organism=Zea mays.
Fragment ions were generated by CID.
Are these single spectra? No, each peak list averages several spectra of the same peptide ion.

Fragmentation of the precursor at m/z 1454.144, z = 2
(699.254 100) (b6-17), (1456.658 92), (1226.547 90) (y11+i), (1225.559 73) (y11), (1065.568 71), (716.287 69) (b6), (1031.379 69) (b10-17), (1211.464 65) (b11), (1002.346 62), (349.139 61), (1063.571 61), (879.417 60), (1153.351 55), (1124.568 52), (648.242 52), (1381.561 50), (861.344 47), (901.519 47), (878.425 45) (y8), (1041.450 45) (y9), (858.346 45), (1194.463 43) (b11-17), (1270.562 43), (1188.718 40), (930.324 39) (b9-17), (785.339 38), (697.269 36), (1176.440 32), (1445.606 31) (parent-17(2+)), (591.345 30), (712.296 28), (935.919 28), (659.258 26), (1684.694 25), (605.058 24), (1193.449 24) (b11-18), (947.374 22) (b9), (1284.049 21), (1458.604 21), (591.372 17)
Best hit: SSYSQYGSSTYPSSSLPSYSSIDDVSR
P(correct): 0.60